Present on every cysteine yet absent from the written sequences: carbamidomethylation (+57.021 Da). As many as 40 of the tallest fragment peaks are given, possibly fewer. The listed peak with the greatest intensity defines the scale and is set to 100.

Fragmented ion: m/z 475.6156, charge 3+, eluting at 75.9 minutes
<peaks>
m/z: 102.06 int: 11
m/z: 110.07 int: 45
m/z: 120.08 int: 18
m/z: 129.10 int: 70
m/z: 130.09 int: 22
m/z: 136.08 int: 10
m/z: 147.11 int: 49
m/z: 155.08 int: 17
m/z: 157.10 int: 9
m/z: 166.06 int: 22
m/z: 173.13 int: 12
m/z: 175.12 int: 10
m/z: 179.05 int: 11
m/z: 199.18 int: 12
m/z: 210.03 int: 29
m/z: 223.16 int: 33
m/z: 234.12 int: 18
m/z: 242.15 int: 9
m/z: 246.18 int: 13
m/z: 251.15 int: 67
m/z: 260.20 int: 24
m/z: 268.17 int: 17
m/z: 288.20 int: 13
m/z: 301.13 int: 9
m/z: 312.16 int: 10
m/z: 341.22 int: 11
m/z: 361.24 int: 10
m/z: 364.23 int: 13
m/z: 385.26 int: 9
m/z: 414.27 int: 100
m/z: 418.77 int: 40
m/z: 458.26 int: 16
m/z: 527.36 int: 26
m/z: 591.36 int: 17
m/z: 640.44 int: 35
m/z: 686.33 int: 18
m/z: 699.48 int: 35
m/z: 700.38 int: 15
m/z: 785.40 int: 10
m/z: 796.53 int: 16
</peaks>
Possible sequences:
1. CKPGSVGVLLPGLK | 99%
Modified residues: only the fixed ones | Formula: C64H113N17O17S | Calculated monoisotopic mass: 1423.8221 Da | Mass error: +2.0 ppm | Share of listed intensity explained: 41% | From protein: Luciferin 4-monooxygenase (NEMVEDRAFT_v1g234286, A7RP51) | Location: 344-357
Peak assignments:
<peaks>
m/z: 102.06 int: 11 assignment: unassigned
m/z: 110.07 int: 45 assignment: unassigned
m/z: 120.08 int: 18 assignment: unassigned
m/z: 129.10 int: 70 assignment: y1-18
m/z: 130.09 int: 22 assignment: y1-17
m/z: 136.08 int: 10 assignment: unassigned
m/z: 147.11 int: 49 assignment: y1
m/z: 155.08 int: 17 assignment: unassigned
m/z: 157.10 int: 9 assignment: unassigned
m/z: 166.06 int: 22 assignment: unassigned
m/z: 173.13 int: 12 assignment: unassigned
m/z: 175.12 int: 10 assignment: unassigned
m/z: 179.05 int: 11 assignment: unassigned
m/z: 199.18 int: 12 assignment: unassigned
m/z: 210.03 int: 29 assignment: unassigned
m/z: 223.16 int: 33 assignment: unassigned
m/z: 234.12 int: 18 assignment: unassigned
m/z: 242.15 int: 9 assignment: unassigned
m/z: 246.18 int: 13 assignment: unassigned
m/z: 251.15 int: 67 assignment: unassigned
m/z: 260.20 int: 24 assignment: y2
m/z: 268.17 int: 17 assignment: internal-LPG
m/z: 288.20 int: 13 assignment: unassigned
m/z: 301.13 int: 9 assignment: unassigned
m/z: 312.16 int: 10 assignment: unassigned
m/z: 341.22 int: 11 assignment: unassigned
m/z: 361.24 int: 10 assignment: unassigned
m/z: 364.23 int: 13 assignment: unassigned
m/z: 385.26 int: 9 assignment: unassigned
m/z: 414.27 int: 100 assignment: y4
m/z: 418.77 int: 40 assignment: unassigned
m/z: 458.26 int: 16 assignment: unassigned
m/z: 527.36 int: 26 assignment: y5
m/z: 591.36 int: 17 assignment: unassigned
m/z: 640.44 int: 35 assignment: y6
m/z: 686.33 int: 18 assignment: b7
m/z: 699.48 int: 35 assignment: unassigned
m/z: 700.38 int: 15 assignment: unassigned
m/z: 785.40 int: 10 assignment: b8
m/z: 796.53 int: 16 assignment: y8
</peaks>

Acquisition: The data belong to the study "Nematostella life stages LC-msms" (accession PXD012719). Organism of origin: Nematostella vectensis. Digestion: trypsin. Fragment spectra were generated by HCD and measured on Q Exactive.